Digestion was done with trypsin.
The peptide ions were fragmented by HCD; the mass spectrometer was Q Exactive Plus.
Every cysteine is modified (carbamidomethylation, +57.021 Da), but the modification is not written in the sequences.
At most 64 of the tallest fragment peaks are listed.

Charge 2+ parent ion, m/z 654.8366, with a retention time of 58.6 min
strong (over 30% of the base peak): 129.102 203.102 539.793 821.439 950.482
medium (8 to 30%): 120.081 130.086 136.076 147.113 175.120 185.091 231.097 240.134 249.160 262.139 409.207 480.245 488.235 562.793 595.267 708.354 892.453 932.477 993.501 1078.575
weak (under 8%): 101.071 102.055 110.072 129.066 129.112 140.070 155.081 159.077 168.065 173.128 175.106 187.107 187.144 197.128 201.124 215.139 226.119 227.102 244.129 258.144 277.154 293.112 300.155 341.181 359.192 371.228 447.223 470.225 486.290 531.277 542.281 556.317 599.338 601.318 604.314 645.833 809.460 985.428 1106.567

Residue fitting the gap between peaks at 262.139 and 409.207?
The residue matching the gap of 147.068 is phenylalanine (F), residue mass 147.068.

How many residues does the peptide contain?
Length: 11 residues.

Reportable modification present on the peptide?
No, nothing to report.

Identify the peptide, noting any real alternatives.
{"TEKEILDAFDK": "near certain"}

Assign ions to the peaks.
[(147.113, "y1"), (262.139, "y2"), (409.207, "y3"), (480.245, "y4"), (595.267, "y5"), (708.354, "y6"), (821.439, "y7"), (950.482, "y8"), (1078.575, "y9"), (539.793, "y9++"), (604.314, "y10++"), (231.097, "b2"), (359.192, "b3"), (488.235, "b4"), (601.318, "b5"), (129.102, "y1-H2O"), (130.086, "y1-NH3"), (244.129, "y2-H2O"), (932.477, "y8-H2O"), (531.277, "y9-NH3++"), (341.181, "b3-H2O"), (470.225, "b4-H2O"), (203.102, "a2"), (645.833, "p-H2O++"), (240.134, "int EK-H2O"), (258.144, "int EK"), (300.155, "int LDA"), (371.228, "int KEI"), (447.223, "int LDAF"), (102.055, "imm(E)"), (120.081, "imm(F)")]

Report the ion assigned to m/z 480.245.
At m/z 480.245 the ion is y4, which denotes the last 4 residues (AFDK), charge 1+.

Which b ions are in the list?
b2, b3, b4 and b5.